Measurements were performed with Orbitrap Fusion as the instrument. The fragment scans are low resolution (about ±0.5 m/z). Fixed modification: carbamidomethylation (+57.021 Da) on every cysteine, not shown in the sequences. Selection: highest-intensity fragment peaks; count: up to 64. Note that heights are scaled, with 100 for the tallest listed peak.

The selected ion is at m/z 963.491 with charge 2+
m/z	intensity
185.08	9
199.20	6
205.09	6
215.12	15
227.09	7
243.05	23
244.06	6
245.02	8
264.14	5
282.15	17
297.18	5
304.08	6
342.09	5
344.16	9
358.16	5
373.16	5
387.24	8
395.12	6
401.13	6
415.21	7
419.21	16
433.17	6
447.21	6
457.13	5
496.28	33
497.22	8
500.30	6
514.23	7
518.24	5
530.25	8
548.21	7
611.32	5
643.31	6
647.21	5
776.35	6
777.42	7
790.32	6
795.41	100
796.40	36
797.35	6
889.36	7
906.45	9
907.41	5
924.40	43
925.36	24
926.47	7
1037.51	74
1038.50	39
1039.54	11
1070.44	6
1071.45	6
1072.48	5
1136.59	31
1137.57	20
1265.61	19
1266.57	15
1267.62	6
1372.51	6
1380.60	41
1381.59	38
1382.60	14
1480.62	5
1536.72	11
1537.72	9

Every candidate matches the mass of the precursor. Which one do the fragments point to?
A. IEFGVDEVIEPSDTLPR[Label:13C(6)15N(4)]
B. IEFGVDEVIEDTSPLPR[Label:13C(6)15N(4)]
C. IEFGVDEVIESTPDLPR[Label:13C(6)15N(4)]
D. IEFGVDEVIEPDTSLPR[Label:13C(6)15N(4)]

A
Matched b and y ion counts: 17 for A, 15 for B, 15 for C and 15 for D.

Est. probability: 0.99
Peaks accounted for: 795.41 (y7) | 1037.51 (y9) | 924.40 (y8) | 1380.60 (y12) | 1038.50 (y9 13C) | 1381.59 (y12 13C) | 796.40 (y7 13C) | 496.28 (y4) | 1136.59 (y10) | 925.36 (y8 13C) | 243.05 (b2) | 1137.57 (y10 13C) | 1265.61 (y11) | 282.15 (y2) | 419.21 (a4) | 1266.57 (y11 13C) | 215.12 (a2) | 1536.72 (y14) | 906.45 (y8-H2O) | 185.08 (y1) | 1537.72 (y14 13C) | 497.22 (y4 13C) | 889.36 (b8) | 777.42 (y7-H2O) | 790.32 (b7) | 447.21 (b4) | 395.12 (y3) | 643.31 (b6-H2O) | 518.24 (a5) | 373.16 (b3-NH3) | 611.32 (y5) | 264.14 (y2-H2O)